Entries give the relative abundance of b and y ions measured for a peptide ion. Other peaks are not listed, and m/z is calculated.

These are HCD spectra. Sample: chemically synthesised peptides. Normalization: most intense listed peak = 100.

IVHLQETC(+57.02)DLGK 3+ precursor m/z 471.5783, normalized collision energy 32
[147.113,20%] y1
[204.134,64%] y2
[213.160,7%] b2
[296.184,5%] b5(2+)
[296.642,9%] y5(2+)
[317.218,62%] y3
[347.165,6%] y6(2+)
[350.219,88%] b3
[360.706,6%] b6(2+)
[411.229,3%] b7(2+)
[432.245,45%] y4
[463.303,24%] b4
[591.361,32%] b5
[592.276,100%] y5
[600.788,23%] y10(2+)
[650.322,15%] y11(2+)
[693.324,43%] y6
[720.404,25%] b6
[821.452,4%] b7
[822.366,15%] y7
[950.425,8%] y8
[1063.509,17%] y9
[1096.509,4%] b9

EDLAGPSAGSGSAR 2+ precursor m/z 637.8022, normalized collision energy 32
[175.119,3%] y1
[245.077,47%] b2
[246.156,1%] y2
[358.161,28%] b3
[390.210,5%] y4
[395.196,24%] y9(2+)
[423.707,10%] y10(2+)
[429.198,3%] b4
[459.225,3%] y11(2+)
[477.242,5%] y5
[486.219,3%] b5
[515.767,2%] y12(2+)
[534.263,33%] y6
[605.300,16%] y7
[692.332,13%] y8
[789.385,67%] y9
[846.406,100%] y10
[917.444,38%] y11
[1030.528,3%] y12

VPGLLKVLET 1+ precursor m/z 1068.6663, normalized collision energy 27
[197.128,1%] b2
[254.150,2%] b3
[367.234,12%] b4
[480.318,31%] b5
[589.356,22%] y5
[608.413,64%] b6
[702.440,9%] y6
[707.481,100%] b7
[815.524,2%] y7
[820.565,80%] b8
[872.545,13%] y8
[949.608,93%] b9
[969.598,12%] y9

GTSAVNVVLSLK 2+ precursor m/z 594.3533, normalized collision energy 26
[147.113,7%] y1
[159.076,21%] b2
[246.108,2%] b3
[260.197,6%] y2
[317.146,19%] b4
[347.229,28%] y3
[416.214,12%] b5
[436.284,9%] y8(2+)
[460.313,21%] y4
[471.803,1%] y9(2+)
[515.319,10%] y10(2+)
[530.257,2%] b6
[559.381,36%] y5
[565.843,2%] y11(2+)
[629.325,4%] b7
[658.450,21%] y6
[728.394,2%] b8
[772.493,100%] y7
[841.478,2%] b9
[871.561,62%] y8
[942.598,23%] y9
[1029.630,35%] y10

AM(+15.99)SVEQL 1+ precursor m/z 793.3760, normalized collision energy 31
[219.080,100%] b2
[260.160,17%] y2
[306.112,51%] b3
[389.203,16%] y3
[405.180,18%] b4
[534.223,20%] b5

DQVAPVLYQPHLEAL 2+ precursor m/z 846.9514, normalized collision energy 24
[132.102,1%] y1
[203.139,1%] y2
[244.093,75%] b2
[343.161,100%] b3
[414.198,63%] b4
[511.251,3%] b5
[582.325,3%] y5
[610.320,6%] b6
[640.356,39%] y11(2+)
[675.874,19%] y12(2+)
[679.377,33%] y6
[723.404,7%] b7
[725.409,2%] y13(2+)
[781.404,2%] b14(2+)
[789.438,4%] y14(2+)
[807.436,11%] y7
[886.467,6%] b8
[970.499,17%] y8
[1014.525,4%] b9
[1083.583,14%] y9
[1182.652,4%] y10
[1279.704,82%] y11
[1350.742,15%] y12
[1449.810,2%] y13

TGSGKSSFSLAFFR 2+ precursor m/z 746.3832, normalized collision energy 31
[159.076,8%] b2
[175.119,18%] y1
[246.108,4%] b3
[303.130,7%] b4
[322.187,9%] y2
[431.225,16%] b5
[469.256,10%] y3
[518.257,12%] b6
[540.293,14%] y4
[595.322,10%] y10(2+)
[605.289,5%] b7
[623.833,14%] y11(2+)
[653.377,9%] y5
[667.349,21%] y12(2+)
[695.859,16%] y13(2+)
[740.409,23%] y6
[752.357,5%] b8
[839.389,4%] b9
[887.477,24%] y7
[952.473,3%] b10
[974.509,40%] y8
[1023.511,2%] b11
[1061.542,100%] y9
[1189.636,6%] y10
[1246.658,4%] y11
[1333.690,3%] y12

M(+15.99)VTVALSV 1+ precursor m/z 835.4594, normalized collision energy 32
[205.118,10%] y2
[247.111,100%] b2
[348.159,63%] b3
[447.227,32%] b4
[518.264,87%] b5
[631.348,19%] b6

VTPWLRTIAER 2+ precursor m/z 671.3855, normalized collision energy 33
[175.119,100%] y1
[201.123,20%] b2
[298.176,4%] b3
[304.162,2%] y2
[373.219,1%] y6(2+)
[375.199,6%] y3
[429.761,4%] y7(2+)
[484.255,4%] b4
[488.283,5%] y4
[522.801,2%] y8(2+)
[571.327,77%] y9(2+)
[589.330,17%] y5
[621.851,70%] y10(2+)
[745.432,2%] y6
[753.441,4%] b6
[967.572,7%] b8
[1038.609,5%] b9
[1141.648,7%] y9
[1167.652,41%] b10